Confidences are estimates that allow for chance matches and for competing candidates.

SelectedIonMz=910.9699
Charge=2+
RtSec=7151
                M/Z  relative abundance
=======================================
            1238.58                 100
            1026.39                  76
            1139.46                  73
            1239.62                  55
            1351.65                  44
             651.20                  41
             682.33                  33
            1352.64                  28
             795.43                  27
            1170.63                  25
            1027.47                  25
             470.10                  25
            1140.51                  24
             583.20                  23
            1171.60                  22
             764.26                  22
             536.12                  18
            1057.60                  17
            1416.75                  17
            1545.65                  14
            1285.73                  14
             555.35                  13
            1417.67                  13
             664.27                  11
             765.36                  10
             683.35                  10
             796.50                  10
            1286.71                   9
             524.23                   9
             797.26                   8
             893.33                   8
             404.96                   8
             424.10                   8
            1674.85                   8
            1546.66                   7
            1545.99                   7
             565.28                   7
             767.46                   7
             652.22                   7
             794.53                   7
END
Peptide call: DLAGLIVIDFIDMEEK (confident)
Mods: none
Elemental formula: C82H133N17O27S
Precursor error: -1.4 ppm
Share of listed intensity explained: 95%
Backbone bonds with an ion: 10 of 15
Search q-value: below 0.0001
Observed mass: 1819.925 Da
What each peak is: y10+ at 1238.58, y8+ at 1026.39, y9+ at 1139.46, y10+ 13C at 1239.62, y11+ at 1351.65, y5+ at 651.20, b7+ at 682.33, y11+ 13C at 1352.64, b8+ at 795.43, b11+ at 1170.63, y8+ 13C at 1027.47, b5+ at 470.10, y9+ 13C at 1140.51, b6+ at 583.20, b11+ 13C at 1171.60, y6+ at 764.26, y4+ at 536.12, b10+ at 1057.60, b13+ at 1416.75, b14+ at 1545.65, b12+ at 1285.73, a6+ at 555.35, b13+ 13C at 1417.67, b7-H2O+ at 664.27, y6+ 13C at 765.36, b7+ 13C at 683.35, b8+ 13C at 796.50, b12+ 13C at 1286.71, y7-H2O+ at 893.33, y3+ at 404.96, b15+ at 1674.85, b6-H2O+ at 565.28, a8+ at 767.46, y5+ 13C at 652.22

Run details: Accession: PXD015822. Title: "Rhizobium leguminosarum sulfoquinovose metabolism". This one is from Rhizobium cf. leguminosarum. The sample: material: whole cell lysate; treatment: sulfoquinovose. The protein sample was treated with trypsin for digestion. Acquired on LTQ Orbitrap Elite with CID. Fragments were measured at unit resolution, so match them within 0.5 m/z.